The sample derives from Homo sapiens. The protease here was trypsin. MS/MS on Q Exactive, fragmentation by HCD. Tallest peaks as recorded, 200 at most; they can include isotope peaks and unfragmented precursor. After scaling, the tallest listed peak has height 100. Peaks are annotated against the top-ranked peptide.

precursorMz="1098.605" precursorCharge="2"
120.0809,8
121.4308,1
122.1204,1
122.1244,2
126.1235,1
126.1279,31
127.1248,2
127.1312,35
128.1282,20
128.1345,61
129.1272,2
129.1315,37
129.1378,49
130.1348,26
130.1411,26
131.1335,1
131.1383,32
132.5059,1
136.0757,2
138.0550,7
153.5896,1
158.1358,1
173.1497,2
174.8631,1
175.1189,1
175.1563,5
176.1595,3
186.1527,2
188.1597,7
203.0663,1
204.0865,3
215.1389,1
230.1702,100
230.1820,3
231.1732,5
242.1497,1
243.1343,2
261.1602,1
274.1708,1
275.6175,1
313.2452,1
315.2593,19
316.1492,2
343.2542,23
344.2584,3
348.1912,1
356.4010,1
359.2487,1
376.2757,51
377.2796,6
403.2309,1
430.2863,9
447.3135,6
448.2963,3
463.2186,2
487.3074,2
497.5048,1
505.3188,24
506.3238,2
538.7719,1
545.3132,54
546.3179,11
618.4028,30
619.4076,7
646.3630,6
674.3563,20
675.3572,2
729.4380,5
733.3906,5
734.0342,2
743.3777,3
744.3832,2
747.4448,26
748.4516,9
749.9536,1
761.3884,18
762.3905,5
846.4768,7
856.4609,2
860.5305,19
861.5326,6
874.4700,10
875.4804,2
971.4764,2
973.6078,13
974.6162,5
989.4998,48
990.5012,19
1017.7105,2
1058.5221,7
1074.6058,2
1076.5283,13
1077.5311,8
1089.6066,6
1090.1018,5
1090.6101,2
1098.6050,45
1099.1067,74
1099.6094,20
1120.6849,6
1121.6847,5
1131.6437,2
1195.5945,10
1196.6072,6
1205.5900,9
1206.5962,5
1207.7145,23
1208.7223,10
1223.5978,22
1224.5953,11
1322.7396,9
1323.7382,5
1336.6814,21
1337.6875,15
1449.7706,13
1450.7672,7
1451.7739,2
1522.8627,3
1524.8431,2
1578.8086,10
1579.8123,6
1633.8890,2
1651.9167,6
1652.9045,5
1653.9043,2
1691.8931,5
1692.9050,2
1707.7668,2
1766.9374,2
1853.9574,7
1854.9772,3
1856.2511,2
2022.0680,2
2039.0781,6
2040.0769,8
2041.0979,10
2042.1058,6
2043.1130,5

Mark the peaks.
376.2757 y1, 505.3188 y2, 618.4028 y3, 747.4448 y4, 860.5305 y5, 973.6078 y6, 1120.6849 y7, 1207.7145 y8, 1322.7396 y9, 1522.8627 y11, 1766.9374 y13, 1853.9574 y14, 343.2542 b1, 430.2863 b2, 545.3132 b3, 674.3563 b4, 761.3884 b5, 874.4700 b6, 989.4998 b7, 1076.5283 b8, 1223.5978 b9, 1336.6814 b10, 1449.7706 b11, 1578.8086 b12, 1691.8931 b13, 359.2487 y1-NH3, 487.3074 y2-H2O, 729.4380 y4-H2O, 1633.8890 y12-H2O, 743.3777 b5-H2O, 856.4609 b6-H2O, 1058.5221 b8-H2O, 1205.5900 b9-H2O, 315.2593 a1, 646.3630 a4, 733.3906 a5, 846.4768 a6, 1089.6066 precursor-H2O++, 1098.6050 precursor++, 203.0663 int(SD), 215.1389 int(IE-CO), 243.1343 int(IE), 261.1602 int(FL), 316.1492 int(SLD), 348.1912 int(SFL), 463.2186 int(LDSF), 120.0809 immonium F, 230.1702 cleaved tag, 126.1235 reporter ion, 126.1279 reporter ion, 127.1248 reporter ion, 127.1312 reporter ion, 128.1282 reporter ion, 128.1345 reporter ion, 129.1272 reporter ion, 129.1315 reporter ion, 129.1378 reporter ion, 130.1348 reporter ion, 130.1411 reporter ion, 131.1335 reporter ion, 131.1383 reporter ion, 231.1732 cleaved tag iso1, 344.2584 b1 iso1, 377.2796 y1 iso1, 506.3238 y2 iso1, 546.3179 b3 iso1, 619.4076 y3 iso1, 675.3572 b4 iso1, 744.3832 b5-H2O iso1, 748.4516 y4 iso1, 762.3905 b5 iso1, 861.5326 y5 iso1, 875.4804 b6 iso1, 974.6162 y6 iso1, 990.5012 b7 iso1, 1077.5311 b8 iso1, 1090.1018 precursor-H2O++ iso1, 1090.6101 precursor-H2O++ iso2, 1099.1067 precursor++ iso1, 1099.6094 precursor++ iso2, 1121.6847 y7 iso1, 1206.5962 b9-H2O iso1, 1208.7223 y8 iso1, 1224.5953 b9 iso1, 1323.7382 y9 iso1, 1337.6875 b10 iso1, 1450.7672 b11 iso1, 1451.7739 b11 iso2, 1579.8123 b12 iso1, 1692.9050 b13 iso1

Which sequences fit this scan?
{"[TMT6plex]-LSDESLDSFLIELEK[TMT6plex]": 0.99}

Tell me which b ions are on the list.
b1, b2, b3, b4, b5, b6, b7, b8, b9, b10, b11, b12 and b13.

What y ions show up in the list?
y1, y2, y3, y4, y5, y6, y7, y8, y9, y11, y13 and y14.